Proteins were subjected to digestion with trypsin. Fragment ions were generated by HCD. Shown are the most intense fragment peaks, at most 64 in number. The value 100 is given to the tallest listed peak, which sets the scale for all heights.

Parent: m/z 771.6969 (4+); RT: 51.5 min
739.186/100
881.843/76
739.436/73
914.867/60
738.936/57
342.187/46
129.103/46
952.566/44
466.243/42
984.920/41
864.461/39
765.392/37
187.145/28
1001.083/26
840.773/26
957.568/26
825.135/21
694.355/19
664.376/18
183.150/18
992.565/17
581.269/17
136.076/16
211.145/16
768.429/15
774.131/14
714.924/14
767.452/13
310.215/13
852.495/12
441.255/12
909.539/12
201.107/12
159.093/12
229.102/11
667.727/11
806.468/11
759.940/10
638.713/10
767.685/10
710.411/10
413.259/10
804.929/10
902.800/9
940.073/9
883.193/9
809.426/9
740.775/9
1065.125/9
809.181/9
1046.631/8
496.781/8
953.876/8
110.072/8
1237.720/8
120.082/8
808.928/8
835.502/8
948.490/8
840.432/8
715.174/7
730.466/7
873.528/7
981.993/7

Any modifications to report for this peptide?
Negative.

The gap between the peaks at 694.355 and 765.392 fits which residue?
The spacing comes out at 71.037. That corresponds to alanine (A), residue mass 71.037.

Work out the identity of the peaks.
y4 466.243; y5 +D 581.269; y6 +I 694.355; y7 +A 765.392; y8 +V 864.461; y9 +K 992.565; y9++ 496.781; y13++ 710.411; y14++ +V 759.940; y16++ +GK 852.495; y18++ +PL 957.568; y18+++ 638.713; y19++ +S 1001.083; y19+++ 667.727; y20++ +K 1065.125; y23+++ +GTW 825.135; y25+++ +GL 881.843; y26+++ +V 914.867; y27+++ +I 952.566; y28+++ +P 984.920; y28++++ 738.936; b2 +MP 229.102; b3 +I 342.187; b4 +V 441.255; b21+++ 740.775; a2 201.107; a4 413.259; int. PI-CO 183.150; int. PI 211.145; int. PIV 310.215; imm(Y) 136.076; imm(W) 159.093; y28++++ iso1 739.186; y28++++ iso2 739.436

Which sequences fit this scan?
1. MPIVGLGTWKSPLGKVKEAVKVAIDAGYR	0.99